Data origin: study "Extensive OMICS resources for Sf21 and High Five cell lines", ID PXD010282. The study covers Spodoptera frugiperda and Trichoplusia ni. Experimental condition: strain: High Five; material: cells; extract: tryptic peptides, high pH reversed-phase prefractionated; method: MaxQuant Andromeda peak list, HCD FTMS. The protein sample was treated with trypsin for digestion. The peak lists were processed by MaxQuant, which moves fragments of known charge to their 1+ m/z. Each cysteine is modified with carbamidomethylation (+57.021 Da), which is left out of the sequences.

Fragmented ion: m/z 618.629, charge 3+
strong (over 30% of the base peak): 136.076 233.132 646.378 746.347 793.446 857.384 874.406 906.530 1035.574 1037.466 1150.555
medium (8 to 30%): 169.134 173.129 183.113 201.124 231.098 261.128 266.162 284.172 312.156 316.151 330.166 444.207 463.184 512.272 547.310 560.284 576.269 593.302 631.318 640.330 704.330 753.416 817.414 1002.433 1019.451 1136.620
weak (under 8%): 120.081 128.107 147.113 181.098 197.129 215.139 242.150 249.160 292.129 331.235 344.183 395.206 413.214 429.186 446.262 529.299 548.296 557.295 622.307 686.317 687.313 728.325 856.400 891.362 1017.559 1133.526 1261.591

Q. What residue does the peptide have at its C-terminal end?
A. Lysine, written K.

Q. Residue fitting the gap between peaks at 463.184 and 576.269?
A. A difference of 113.085 is observed; it matches leucine or isoleucine (L/I), residue mass 113.084.

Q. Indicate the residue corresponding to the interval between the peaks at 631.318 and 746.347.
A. Taking the difference yields 115.029, in agreement with aspartate (D), residue mass 115.027.

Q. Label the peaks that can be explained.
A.
120.081 → immonium F
136.076 → immonium Y
147.113 → y1
173.129 → int LS-CO
183.113 → int LS-H2O
197.129 → b2-CH4SO
201.124 → int LS
233.132 → a2
242.150 → int LQ
261.128 → b2
266.162 → y2-H2O
284.172 → y2
292.129 → int YQ
316.151 → int LSD
395.206 → y3-H2O
413.214 → y3
444.207 → int SDLQ
463.184 → b4
512.272 → b5-CH4SO
560.284 → y4
576.269 → b5
631.318 → y5
640.330 → b6-CH4SO
686.317 → b6-H2O
704.330 → b6
746.347 → y6
753.416 → b7-CH4SO
817.414 → b7
856.400 → y7-H2O
857.384 → y7-NH3
874.406 → y7
1019.451 → y8-H2O
1037.466 → y8
1133.526 → y9-NH3
1150.555 → y9
1261.591 → y10-NH3

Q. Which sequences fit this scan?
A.
#1 M[Oxidation]LSDLQIYQDAFEHK (prob. 0.99)

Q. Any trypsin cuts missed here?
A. Missed cleavages: none.

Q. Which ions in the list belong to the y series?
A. y1, y2, y3, y4, y5, y6, y7, y8 and y9.